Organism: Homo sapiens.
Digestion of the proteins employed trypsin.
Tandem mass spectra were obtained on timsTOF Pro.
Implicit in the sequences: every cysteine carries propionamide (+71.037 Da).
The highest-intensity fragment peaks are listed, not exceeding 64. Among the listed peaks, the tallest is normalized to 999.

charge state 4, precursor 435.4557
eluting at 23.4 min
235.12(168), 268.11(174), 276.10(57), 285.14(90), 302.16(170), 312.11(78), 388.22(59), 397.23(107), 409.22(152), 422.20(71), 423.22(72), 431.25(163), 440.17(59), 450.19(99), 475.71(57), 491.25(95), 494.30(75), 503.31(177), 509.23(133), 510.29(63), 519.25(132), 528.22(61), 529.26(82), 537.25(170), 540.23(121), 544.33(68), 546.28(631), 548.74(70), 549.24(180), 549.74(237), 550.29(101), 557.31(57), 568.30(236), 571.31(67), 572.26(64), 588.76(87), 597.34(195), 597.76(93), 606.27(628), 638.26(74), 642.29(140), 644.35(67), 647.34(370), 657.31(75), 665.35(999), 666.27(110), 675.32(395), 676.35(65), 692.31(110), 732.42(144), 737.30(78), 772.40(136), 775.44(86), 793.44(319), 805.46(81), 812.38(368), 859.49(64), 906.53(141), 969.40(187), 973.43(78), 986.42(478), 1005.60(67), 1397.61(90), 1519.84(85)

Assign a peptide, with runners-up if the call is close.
{"LVEDAPQCHEHFSR": "99%"}

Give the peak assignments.
409.22 [y3], 546.28 [y4], 675.32 [y5], 812.38 [y6], 986.42 [y7], 606.27 [y9 2+], 1397.61 [y11], 529.26 [y4-NH3], 657.31 [y5-H2O], 969.40 [y7-NH3], 548.74 [y8-H2O 2+], 549.24 [y8-NH3 2+], 597.76 [y9-NH3 2+], 588.76 [b10-NH3 2+], 666.27 [internal PQCHE], 549.74 [y8-NH3 2+ M+1]